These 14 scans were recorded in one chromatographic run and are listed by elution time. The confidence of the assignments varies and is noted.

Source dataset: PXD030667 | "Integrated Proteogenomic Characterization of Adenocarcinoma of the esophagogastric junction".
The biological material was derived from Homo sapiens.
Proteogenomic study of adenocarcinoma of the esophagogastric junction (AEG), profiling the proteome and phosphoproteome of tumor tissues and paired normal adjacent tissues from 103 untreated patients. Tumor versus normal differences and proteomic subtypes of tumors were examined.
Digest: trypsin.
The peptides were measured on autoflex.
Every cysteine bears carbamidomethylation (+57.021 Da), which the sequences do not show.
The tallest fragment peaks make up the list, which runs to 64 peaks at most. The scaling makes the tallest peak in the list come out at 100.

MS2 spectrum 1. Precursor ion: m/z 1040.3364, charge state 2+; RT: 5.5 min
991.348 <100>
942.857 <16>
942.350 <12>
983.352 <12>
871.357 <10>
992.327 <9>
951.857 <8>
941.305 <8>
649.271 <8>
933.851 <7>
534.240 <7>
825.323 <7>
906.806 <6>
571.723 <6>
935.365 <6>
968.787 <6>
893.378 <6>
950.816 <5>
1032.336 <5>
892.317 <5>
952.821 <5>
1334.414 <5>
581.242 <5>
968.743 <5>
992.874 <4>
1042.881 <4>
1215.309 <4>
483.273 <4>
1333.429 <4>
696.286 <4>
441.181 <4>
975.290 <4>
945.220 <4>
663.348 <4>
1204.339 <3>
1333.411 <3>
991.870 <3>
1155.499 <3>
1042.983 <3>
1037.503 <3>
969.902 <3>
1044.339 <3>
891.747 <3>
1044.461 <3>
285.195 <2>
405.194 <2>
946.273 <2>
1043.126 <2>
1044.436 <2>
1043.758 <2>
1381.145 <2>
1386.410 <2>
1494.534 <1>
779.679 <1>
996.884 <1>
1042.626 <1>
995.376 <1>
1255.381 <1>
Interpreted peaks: y3 +EEK at 405.194 | y4 +E at 534.240 | y5 +D at 649.271 | y9 at 1255.381 | b4 at 581.242 | b6 +DE at 825.323 | b7 +S(+79.97) at 992.327 | y7-H2O at 941.305 | b4-H3PO4 at 483.273 | b7-NH3 at 975.290 | b10-H3PO4 at 1333.429 | precursor-H3PO4 2+ at 991.348
Candidate peptides:
* KRS(+79.97)EDES(+79.97)ET(+79.97)EDEEEK, probability 60%
* something else, probability 40%
Precursor neutral mass: 2078.658 Da

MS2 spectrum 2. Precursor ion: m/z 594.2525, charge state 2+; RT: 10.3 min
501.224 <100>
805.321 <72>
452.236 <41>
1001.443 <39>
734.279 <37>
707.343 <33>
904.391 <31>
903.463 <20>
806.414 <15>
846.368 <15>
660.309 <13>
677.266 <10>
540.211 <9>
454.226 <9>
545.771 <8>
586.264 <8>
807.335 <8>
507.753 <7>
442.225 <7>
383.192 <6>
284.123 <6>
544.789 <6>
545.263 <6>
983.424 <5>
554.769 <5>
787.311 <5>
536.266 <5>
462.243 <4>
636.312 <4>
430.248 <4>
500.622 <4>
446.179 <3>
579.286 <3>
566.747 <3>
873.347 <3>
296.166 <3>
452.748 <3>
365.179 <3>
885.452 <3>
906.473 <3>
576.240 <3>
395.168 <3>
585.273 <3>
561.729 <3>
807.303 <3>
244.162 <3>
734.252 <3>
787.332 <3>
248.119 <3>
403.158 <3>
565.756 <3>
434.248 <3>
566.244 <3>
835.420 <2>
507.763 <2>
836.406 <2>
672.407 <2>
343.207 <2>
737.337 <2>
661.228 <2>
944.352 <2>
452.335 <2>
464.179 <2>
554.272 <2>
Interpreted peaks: y2 +PK at 244.162 | y4 +ES(+79.97) at 540.211 | y5 +H at 677.266 | y6 +G at 734.279 | y7 +A at 805.321 | y7 2+ at 403.158 | y8 +V at 904.391 | y9 +P at 1001.443 | y9 2+ at 501.224 | y10 2+ +E at 565.756 | b3 +GEP at 284.123 | b4 +V at 383.192 | b5 +A at 454.226 | b9 at 944.352 | y4-H3PO4 at 442.225 | y5-H3PO4 at 579.286 | y6-H3PO4 at 636.312 | y7-H3PO4 at 707.343 | y7-H2O at 787.311 | y8-H3PO4 at 806.414 | y9-H3PO4 at 903.463 | y9-H2O at 983.424 | y9-H3PO4 2+ at 452.236 | b4-H2O at 365.179 | b9-H3PO4 at 846.368 | precursor-H3PO4 2+ at 545.263 | internal AGHE at 395.168 | internal PVAGH at 462.243
Candidate peptides:
* GEPVAGHES(+79.97)PK, probability 99%
Modifications: phosphorylation on S9; Mass error: -9.7 ppm; Explained intensity: 78%; Bonds covered: 8 of 10; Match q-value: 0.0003; Organism: Homo sapiens; Precursor neutral mass: 1186.490 Da; Order taken from the database: E8-S9, P10-K11

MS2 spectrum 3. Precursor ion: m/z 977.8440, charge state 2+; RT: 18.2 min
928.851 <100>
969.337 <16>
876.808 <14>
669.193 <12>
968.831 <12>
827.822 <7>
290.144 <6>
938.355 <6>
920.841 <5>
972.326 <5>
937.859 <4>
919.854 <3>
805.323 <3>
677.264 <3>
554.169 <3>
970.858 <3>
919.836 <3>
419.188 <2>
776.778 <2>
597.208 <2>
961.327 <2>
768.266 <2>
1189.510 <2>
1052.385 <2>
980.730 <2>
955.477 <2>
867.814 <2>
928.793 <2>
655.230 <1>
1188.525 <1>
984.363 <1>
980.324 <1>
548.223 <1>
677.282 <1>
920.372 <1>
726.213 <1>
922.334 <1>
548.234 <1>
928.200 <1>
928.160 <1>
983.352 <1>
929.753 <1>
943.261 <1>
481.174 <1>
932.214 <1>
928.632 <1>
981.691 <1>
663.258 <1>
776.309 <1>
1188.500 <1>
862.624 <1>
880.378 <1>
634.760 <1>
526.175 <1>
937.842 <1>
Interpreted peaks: y2 +DR at 290.144 | y3 +E at 419.188 | y4 +E at 548.234 | y5 +D at 663.258 | y8-NH3 at 984.363
Candidate peptides:
* GPS(+79.97)QEEEDNHSDEEDR as its M+2 isotope, probability 35%
* GPSQEEEDNHS(+79.97)DEEDR as its M+2 isotope, probability 35%
* something else, probability 30%
The doubt is over which residue is modified.
Precursor neutral mass: 1953.673 Da (M+2 peak)

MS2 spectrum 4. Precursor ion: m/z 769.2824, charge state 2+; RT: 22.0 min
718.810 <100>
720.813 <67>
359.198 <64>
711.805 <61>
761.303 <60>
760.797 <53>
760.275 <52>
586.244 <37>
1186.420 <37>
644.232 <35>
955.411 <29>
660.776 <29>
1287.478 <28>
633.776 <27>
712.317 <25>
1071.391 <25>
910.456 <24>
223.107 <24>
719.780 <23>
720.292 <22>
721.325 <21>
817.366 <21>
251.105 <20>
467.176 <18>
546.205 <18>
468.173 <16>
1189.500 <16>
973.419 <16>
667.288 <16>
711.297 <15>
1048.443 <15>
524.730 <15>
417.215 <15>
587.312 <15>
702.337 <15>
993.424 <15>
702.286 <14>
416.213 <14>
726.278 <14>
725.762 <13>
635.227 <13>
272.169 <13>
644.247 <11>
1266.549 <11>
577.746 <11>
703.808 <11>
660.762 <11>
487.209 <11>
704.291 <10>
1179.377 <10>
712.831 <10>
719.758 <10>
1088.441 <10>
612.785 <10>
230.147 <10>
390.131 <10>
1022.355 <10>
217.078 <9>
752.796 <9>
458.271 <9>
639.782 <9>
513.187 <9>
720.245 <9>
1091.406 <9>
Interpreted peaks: y2 +PR at 272.169 | y3 +S at 359.198 | y4 +V at 458.271 | y5 +E at 587.312 | y6 +D at 702.337 | y7 +D at 817.366 | y9 +SS(+79.97) at 1071.391 | y10 +D at 1186.420 | y11 +T at 1287.478 | y11 2+ at 644.247 | y12 2+ +Y at 725.762 | b2 +SY at 251.105 | b4 +TD at 467.176 | b10 at 1179.377 | y9-H3PO4 at 973.419 | y9-H3PO4 2+ at 487.209 | y10-H3PO4 at 1088.441 | y11-H3PO4 at 1189.500 | y11-H2O 2+ at 635.227 | a2 at 223.107 | precursor-H3PO4 2+ at 720.292 | precursor-H2O 2+ at 760.275
Candidate peptides:
* SYTDSS(+79.97)DDEVSPR, probability 65%
* SYTDS(+79.97)SDDEVSPR, probability 35%
The doubt is over which residue is modified.
Organism: Homo sapiens; Precursor neutral mass: 1536.550 Da

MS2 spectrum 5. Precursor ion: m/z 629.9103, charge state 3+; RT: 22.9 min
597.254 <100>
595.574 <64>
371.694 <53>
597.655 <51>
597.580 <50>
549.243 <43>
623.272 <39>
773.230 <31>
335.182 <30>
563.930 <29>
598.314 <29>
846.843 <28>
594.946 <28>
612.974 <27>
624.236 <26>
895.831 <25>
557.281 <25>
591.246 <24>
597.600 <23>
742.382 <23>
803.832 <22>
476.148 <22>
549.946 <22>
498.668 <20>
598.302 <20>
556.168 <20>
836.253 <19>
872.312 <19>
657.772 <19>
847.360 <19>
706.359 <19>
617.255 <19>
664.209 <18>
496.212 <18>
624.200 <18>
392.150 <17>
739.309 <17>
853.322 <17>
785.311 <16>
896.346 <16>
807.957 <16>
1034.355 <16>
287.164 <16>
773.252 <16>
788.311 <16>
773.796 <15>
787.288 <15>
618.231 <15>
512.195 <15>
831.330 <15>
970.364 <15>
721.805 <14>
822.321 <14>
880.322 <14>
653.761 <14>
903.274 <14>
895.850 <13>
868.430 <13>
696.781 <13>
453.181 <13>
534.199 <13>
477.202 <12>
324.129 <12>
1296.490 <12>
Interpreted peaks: y6 at 742.382 | y6 2+ at 371.694 | y14 2+ at 895.850 | b4 at 477.202 | b6 +T(+79.97)D at 773.230 | y4-NH3 at 496.212 | y9-H2O 2+ at 549.243 | y14-H3PO4 2+ at 846.843 | b12-H3PO4 2+ at 696.781 | b14-H3PO4 2+ at 822.321 | precursor-H3PO4 3+ at 597.254 | precursor-NH3 3+ at 624.236 | y14 2+ isotope at 896.346
Candidate peptides:
* PSEYT(+79.97)DEEDTKDHNK, probability 25%
* PS(+79.97)EYTDEEDTKDHNK, probability 15%
* something else, probability 60%
The doubt is over which residue is modified.
Precursor neutral mass: 1886.709 Da

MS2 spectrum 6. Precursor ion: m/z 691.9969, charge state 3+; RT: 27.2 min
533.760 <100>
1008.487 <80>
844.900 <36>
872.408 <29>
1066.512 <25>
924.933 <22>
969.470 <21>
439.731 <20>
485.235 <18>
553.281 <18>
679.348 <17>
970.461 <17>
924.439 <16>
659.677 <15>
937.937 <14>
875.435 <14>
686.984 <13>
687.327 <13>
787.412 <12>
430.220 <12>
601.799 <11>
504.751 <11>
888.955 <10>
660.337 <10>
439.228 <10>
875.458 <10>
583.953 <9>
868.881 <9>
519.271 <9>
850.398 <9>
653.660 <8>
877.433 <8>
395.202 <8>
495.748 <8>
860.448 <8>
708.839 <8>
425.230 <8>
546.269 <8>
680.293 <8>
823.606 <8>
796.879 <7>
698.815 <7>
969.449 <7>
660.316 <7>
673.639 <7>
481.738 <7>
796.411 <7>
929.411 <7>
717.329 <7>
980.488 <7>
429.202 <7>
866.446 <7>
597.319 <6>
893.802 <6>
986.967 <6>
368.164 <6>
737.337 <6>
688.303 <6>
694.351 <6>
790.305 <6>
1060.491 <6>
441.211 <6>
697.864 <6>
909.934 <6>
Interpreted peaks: y8 at 872.408 | y9 +P at 969.470 | y9 2+ at 485.235 | y10 +P at 1066.512 | y10 2+ at 533.760 | b6 at 679.348 | b8 2+ +PT at 439.228 | b9 +M at 1008.487 | b9 2+ at 504.751 | b10 2+ +P at 553.281 | b11 2+ +P at 601.799 | b8-H2O 2+ at 430.220 | b9-H2O 2+ at 495.748
Candidate peptides:
* PARPQEPTMPPPETPSEGR, probability 85%
* something else, probability 15%
Modifications: none; Mass error: -12.6 ppm; Explained intensity: 42%; Bonds covered: 5 of 18; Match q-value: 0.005; Organism: Homo sapiens; Precursor neutral mass: 2072.969 Da; Order taken from the database: P1-E6, P7-T8, P12-R19

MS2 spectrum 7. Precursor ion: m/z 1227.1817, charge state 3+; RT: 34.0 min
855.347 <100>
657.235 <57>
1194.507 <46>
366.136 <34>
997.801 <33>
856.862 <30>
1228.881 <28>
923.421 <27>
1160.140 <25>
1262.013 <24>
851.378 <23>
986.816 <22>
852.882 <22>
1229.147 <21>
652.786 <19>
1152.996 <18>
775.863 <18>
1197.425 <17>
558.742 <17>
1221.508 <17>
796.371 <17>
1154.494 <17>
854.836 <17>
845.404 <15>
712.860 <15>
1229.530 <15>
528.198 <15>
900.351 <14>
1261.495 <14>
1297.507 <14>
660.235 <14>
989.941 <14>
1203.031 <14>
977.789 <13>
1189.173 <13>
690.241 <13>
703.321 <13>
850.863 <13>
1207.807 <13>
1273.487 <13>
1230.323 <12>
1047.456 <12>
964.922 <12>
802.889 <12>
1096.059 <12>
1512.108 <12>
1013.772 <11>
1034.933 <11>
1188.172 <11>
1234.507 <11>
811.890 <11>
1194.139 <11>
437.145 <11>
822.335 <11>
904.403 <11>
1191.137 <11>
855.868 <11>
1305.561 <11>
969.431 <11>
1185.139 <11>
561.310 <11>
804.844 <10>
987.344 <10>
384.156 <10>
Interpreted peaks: y8 at 904.403 | y10 2+ +PD at 558.742 | y12 2+ +ST at 652.786 | y14 2+ +FV at 775.863 | y17 2+ +QSY at 964.922 | b11 at 1234.507 | precursor-H3PO4 3+ at 1194.507 | precursor-NH3 3+ at 1221.508
Candidate peptides:
* T(+79.97)THVEEVTEAGDSEGEQSYFVSTPDEHPGGHDR, probability 30%
* TTHVEEVT(+79.97)EAGDSEGEQSYFVSTPDEHPGGHDR, probability 5%
* TT(+79.97)HVEEVTEAGDSEGEQSYFVSTPDEHPGGHDR, probability 5%
* something else, probability 60%
The doubt is over which residue is modified.
Precursor neutral mass: 3678.523 Da

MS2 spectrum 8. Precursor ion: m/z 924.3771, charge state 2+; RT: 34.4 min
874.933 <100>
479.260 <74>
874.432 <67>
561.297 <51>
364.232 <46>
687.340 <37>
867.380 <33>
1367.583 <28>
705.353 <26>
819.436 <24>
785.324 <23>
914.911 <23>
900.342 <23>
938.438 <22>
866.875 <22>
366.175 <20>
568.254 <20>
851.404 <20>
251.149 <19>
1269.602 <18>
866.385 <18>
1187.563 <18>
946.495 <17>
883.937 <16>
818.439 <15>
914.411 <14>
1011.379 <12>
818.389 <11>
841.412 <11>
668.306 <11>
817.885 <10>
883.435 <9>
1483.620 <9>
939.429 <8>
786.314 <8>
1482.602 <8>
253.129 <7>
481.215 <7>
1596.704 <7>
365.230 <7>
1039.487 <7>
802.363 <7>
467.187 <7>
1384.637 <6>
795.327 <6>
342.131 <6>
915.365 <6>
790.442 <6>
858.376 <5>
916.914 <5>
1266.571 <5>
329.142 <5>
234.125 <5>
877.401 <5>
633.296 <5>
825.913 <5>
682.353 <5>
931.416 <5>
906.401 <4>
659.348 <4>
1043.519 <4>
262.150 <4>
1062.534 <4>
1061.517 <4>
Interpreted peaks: y2 +PH at 253.129 | y4 +PM at 481.215 | y5 +S at 568.254 | y8 +PSV at 851.404 | y9 +S at 938.438 | y10 +T at 1039.487 | y12 2+ +PE at 633.296 | b3 +NVD at 329.142 | precursor-H2O 2+ at 915.365
Candidate peptides:
* NVDSS(+79.97)PETSPSVSPMPH, probability 70%
* NVDS(+79.97)SPETSPSVSPMPH, probability 20%
The doubt is over which residue is modified.
Organism: Homo sapiens; Precursor neutral mass: 1846.740 Da

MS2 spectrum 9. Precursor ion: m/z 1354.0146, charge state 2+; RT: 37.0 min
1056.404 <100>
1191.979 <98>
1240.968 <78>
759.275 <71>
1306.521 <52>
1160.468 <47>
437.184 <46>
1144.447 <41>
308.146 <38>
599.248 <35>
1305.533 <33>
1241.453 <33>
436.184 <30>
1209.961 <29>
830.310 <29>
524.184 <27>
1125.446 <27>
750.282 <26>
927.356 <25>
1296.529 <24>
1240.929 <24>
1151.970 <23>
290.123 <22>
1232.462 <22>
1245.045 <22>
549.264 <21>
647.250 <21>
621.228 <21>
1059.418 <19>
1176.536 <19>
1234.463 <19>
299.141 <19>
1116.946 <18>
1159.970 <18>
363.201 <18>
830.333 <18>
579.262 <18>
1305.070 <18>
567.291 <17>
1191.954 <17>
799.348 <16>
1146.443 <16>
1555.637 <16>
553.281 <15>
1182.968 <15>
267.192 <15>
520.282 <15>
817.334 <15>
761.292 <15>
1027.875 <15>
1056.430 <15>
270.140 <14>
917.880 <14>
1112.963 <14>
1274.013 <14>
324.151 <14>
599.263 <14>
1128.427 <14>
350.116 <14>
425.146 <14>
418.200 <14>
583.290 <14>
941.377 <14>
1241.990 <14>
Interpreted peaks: y3 +ECK at 436.184 | y4 +Y at 599.248 | y5 +C at 759.275 | y6 +A at 830.310 | y8 +PE at 1056.404 | y21 2+ at 1240.968 | b3 +PEP at 324.151 | b5 +PV at 520.282 | y9-H3PO4 at 1125.446 | y21-H3PO4 2+ at 1191.979 | y21-NH3 2+ at 1232.462 | internal PEACY at 621.228
Candidate peptides:
* PEPPVSGEM(+15.99)DDNSLS(+79.97)PEACYECK, probability 80%
* PEPPVSGEM(+15.99)DDNS(+79.97)LSPEACYECK, probability 5%
* something else, probability 15%
The doubt is over which residue is modified.
Organism: Homo sapiens; Precursor neutral mass: 2706.015 Da

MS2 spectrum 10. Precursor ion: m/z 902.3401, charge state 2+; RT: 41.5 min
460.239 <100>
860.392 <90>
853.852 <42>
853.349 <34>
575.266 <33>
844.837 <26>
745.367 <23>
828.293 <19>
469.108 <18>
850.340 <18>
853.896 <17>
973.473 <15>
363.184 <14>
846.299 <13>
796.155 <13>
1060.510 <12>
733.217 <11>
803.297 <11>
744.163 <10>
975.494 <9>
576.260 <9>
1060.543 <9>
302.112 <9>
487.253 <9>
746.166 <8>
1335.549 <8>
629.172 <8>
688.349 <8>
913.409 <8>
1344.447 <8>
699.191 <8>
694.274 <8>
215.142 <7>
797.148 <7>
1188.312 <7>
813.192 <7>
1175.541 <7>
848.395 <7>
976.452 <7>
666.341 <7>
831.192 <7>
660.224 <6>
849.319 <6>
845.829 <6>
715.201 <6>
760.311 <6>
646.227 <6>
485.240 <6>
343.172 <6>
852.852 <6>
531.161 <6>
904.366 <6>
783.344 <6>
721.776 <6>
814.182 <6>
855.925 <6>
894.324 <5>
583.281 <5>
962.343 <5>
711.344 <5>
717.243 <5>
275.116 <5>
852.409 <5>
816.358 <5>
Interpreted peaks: y3 +SEK at 363.184 | y4 +P at 460.239 | y5 +D at 575.266 | y6 +L at 688.349 | y7 +G at 745.367 | y8 +N(+0.98) at 860.392 | y9 +L at 973.473 | y9 2+ at 487.253 | y10 +S at 1060.510 | y11 +D at 1175.541 | y12 +C at 1335.549 | b2 +WD at 302.112 | b3 +S(+79.97) at 469.108 | b5 +CD at 744.163 | b6 +S at 831.192 | b11 at 1344.447 | y14-H3PO4 2+ at 760.311 | b4-H3PO4 at 531.161 | b6-H3PO4 at 733.217 | b6-H2O at 813.192 | b7-H3PO4 at 846.299 | precursor-H3PO4 2+ at 853.349 | precursor-H3PO4 2+ isotope at 853.852
Candidate peptides:
* WDS(+79.97)CDSLN(+0.98)GLDPSEK, probability 90%
Modifications: phosphorylation on S3 and deamidation on N8; Mass error: -2.8 ppm; Explained intensity: 60%; Bonds covered: 11 of 14; Organism: Homo sapiens; Precursor neutral mass: 1802.666 Da; Order taken from the database: W1-D2, S13-K15

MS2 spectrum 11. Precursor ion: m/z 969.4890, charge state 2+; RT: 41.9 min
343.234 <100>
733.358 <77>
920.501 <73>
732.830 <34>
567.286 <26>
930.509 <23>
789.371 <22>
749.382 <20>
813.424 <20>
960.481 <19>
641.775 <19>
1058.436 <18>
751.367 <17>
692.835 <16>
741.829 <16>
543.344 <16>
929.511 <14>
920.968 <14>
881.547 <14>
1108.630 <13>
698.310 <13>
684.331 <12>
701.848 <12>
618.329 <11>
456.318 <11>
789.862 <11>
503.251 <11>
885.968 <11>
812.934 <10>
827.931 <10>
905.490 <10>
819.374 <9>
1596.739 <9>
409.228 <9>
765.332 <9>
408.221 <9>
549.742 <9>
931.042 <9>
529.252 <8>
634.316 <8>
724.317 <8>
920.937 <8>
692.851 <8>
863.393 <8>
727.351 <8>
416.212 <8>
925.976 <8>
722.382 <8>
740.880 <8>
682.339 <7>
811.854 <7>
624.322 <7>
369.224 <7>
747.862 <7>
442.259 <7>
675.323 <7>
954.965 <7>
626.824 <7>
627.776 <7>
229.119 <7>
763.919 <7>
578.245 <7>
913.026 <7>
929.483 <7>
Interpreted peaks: y3 +PVK at 343.234 | y4 +I at 456.318 | y5 +S at 543.344 | y8 +PQI at 881.547 | y14 2+ at 812.934 | y16 2+ +SE at 920.968 | b5 at 567.286 | b11 2+ at 641.775 | b12 2+ +I at 698.310 | b13 2+ +S at 741.829 | b7-H3PO4 at 733.358 | b13-H3PO4 2+ at 692.851 | b13-H2O 2+ at 732.830 | b14-H3PO4 2+ at 749.382 | b14-H2O 2+ at 789.371 | b14-NH3 2+ at 789.862 | precursor-H3PO4 2+ at 920.501 | precursor-H2O 2+ at 960.481
Candidate peptides:
* PSEPRPS(+79.97)PEPQISIPVK, probability 99%
Modifications: phosphorylation on S7; Mass error: -1.3 ppm; Explained intensity: 53%; Bonds covered: 8 of 16; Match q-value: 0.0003; Organism: Homo sapiens; Precursor neutral mass: 1936.963 Da; Order taken from the database: S2-E3, P4-R5, P6-E9, P10-Q11, P15-K17

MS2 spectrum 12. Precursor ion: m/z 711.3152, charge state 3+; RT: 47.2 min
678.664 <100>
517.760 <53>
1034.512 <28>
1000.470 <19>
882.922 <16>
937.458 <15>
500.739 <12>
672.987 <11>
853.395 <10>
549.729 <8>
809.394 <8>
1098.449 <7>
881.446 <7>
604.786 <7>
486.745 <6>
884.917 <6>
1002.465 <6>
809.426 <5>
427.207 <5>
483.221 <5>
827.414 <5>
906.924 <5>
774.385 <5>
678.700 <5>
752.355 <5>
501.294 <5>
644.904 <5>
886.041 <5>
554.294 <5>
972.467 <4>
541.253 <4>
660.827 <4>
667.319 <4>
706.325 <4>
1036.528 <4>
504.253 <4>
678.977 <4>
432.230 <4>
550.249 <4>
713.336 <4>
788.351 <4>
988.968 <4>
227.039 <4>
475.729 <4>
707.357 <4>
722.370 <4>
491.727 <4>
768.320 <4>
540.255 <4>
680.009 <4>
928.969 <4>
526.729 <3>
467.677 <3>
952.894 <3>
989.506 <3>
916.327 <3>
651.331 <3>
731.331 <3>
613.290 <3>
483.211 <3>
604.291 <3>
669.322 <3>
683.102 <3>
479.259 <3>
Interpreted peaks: y5 at 651.331 | y6 +A at 722.370 | y7 +S at 809.394 | y9 +GA at 937.458 | y10 +P at 1034.512 | y10 2+ at 517.760 | y16 2+ at 882.922 | b9 at 1098.449 | b9 2+ at 549.729 | b8-H3PO4 at 853.395 | b8-H3PO4 2+ at 427.207 | b8-NH3 2+ at 467.677 | b9-H3PO4 at 1000.470 | b9-H3PO4 2+ at 500.739 | b12-H3PO4 2+ at 613.290 | a2 at 227.039 | precursor-H3PO4 3+ at 678.664
Candidate peptides:
* S(+79.97)SLDDKPQFPGASAEFIDK, probability 60%
* SS(+79.97)LDDKPQFPGASAEFIDK, probability 30%
The doubt is over which residue is modified.
Organism: Homo sapiens; Precursor neutral mass: 2130.924 Da

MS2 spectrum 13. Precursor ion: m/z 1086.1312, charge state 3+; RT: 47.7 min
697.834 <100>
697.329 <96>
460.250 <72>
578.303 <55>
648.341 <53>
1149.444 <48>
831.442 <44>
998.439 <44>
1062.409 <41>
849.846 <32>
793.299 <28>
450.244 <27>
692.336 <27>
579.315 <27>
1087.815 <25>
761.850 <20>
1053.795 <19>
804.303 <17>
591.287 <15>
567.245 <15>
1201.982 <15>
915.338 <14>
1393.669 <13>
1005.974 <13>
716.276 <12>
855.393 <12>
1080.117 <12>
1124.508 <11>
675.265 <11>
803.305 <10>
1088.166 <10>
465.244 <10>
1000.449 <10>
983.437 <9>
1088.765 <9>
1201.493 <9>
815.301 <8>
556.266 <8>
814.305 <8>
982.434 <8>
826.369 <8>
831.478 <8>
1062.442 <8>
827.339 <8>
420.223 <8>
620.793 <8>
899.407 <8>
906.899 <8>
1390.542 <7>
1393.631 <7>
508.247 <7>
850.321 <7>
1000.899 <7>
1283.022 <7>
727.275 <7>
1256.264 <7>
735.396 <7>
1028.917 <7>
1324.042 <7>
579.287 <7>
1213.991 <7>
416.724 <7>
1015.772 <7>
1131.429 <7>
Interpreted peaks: y4 at 460.250 | y5 +M at 591.287 | y6 +T at 692.336 | y7 +Y at 855.393 | b14 2+ at 793.299 | b15 2+ +I at 849.846 | b23-H2O 2+ at 1324.042 | precursor-NH3 3+ at 1080.117
Candidate peptides:
* T(+79.97)HAVSVSETDDYAEIIDEEDTYTMPSTR as its M+1 isotope, probability 25%
* THAVS(+79.97)VSETDDYAEIIDEEDTYTMPSTR as its M+1 isotope, probability 15%
* THAVSVS(+79.97)ETDDYAEIIDEEDTYTMPSTR as its M+1 isotope, probability 5%
* THAVSVSETDDY(+79.97)AEIIDEEDTYTMPSTR as its M+1 isotope, probability 5%
* something else, probability 50%
The doubt is over which residue is modified.
Precursor neutral mass: 3255.372 Da (M+1 peak)

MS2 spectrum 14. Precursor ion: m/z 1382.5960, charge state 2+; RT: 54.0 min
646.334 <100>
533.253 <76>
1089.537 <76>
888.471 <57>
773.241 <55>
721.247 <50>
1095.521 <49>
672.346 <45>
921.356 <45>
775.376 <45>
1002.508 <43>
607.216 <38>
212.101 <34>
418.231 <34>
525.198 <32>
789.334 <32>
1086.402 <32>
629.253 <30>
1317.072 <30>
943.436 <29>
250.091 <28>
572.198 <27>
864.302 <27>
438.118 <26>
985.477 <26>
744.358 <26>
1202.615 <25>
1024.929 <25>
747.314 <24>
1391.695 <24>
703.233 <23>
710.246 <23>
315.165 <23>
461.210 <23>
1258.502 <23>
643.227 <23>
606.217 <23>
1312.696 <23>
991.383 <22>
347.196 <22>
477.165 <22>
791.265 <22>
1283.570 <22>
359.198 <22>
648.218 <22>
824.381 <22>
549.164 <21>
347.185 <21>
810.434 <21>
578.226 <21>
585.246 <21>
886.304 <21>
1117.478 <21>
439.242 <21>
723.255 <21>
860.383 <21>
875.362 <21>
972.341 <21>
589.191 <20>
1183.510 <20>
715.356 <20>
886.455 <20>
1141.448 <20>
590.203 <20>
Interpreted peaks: y3 +AEK at 347.196 | y4 +A at 418.231 | y5 +D at 533.253 | y6 +L at 646.334 | y7 +E at 775.376 | y8 +L at 888.471 | y9 +N at 1002.508 | y10 +S at 1089.537 | y11 +L at 1202.615 | b5 at 606.217 | b6 +D at 721.247 | b8 +SL at 921.356 | y9-NH3 at 985.477 | b5-NH3 at 589.191 | b6-H2O at 703.233 | b7-NH3 at 791.265 | b9-NH3 at 991.383 | a5 at 578.226 | internal LSN at 315.165 | b5 isotope at 607.216
Candidate peptides:
* M(+15.99)TNNEDSLSPTSS(+79.97)TLSNLELDAAEK as its M+1 isotope, probability 30%
* M(+15.99)TNNEDSLS(+79.97)PTSSTLSNLELDAAEK as its M+1 isotope, probability 25%
* M(+15.99)TNNEDSLSPTS(+79.97)STLSNLELDAAEK as its M+1 isotope, probability 25%
* M(+15.99)TNNEDSLSPTSST(+79.97)LSNLELDAAEK as its M+1 isotope, probability 10%
The doubt is over which residue is modified.
Organism: Homo sapiens; Precursor neutral mass: 2763.177 Da (M+1 peak)